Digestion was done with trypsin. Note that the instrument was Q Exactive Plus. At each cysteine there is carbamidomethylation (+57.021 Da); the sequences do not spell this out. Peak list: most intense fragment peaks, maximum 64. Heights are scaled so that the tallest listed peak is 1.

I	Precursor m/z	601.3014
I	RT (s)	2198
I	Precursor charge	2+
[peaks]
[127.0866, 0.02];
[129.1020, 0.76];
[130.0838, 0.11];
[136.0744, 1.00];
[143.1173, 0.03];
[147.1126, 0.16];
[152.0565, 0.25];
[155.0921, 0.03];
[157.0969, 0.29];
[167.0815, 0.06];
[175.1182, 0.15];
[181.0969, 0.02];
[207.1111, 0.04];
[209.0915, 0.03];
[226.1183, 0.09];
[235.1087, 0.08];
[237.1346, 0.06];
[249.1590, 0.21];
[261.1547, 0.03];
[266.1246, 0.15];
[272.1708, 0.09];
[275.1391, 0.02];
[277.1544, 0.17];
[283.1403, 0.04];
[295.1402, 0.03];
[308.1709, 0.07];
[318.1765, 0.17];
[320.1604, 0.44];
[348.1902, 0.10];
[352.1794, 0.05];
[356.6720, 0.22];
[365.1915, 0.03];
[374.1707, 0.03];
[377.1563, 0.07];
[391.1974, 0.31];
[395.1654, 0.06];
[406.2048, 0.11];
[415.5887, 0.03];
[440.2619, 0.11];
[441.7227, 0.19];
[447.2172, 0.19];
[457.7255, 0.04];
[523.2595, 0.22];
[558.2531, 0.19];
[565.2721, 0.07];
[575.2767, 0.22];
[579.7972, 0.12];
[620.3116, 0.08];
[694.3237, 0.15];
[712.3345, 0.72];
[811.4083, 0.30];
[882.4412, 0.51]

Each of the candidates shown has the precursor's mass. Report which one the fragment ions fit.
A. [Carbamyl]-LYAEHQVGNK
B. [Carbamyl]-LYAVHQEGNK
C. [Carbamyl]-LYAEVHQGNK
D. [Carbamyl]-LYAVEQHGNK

B, i.e. [Carbamyl]-LYAVHQEGNK. The matched b and y ions number 11 for A, 15 for B, 11 for C and 13 for D.

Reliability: good
What each peak is:
- a1, 129.1020
- y1-NH3, 130.0838
- imm Y, 136.0744
- y1, 147.1126
- b1, 157.0969
- internal YA-CO, 207.1111
- internal YA, 235.1087
- internal VH, 237.1346
- y2, 261.1547
- internal HQ, 266.1246
- internal AVH, 308.1709
- y3, 318.1765
- b2, 320.1604
- y6++, 356.6720
- internal VHQ, 365.1915
- internal HQE-H2O, 377.1563
- b3, 391.1974
- internal HQE, 395.1654
- y7++, 406.2048
- y8++, 441.7227
- y4, 447.2172
- y9++, 523.2595
- y5-NH3, 558.2531
- y5, 575.2767
- y6-H2O, 694.3237
- y6, 712.3345
- y7, 811.4083
- y8, 882.4412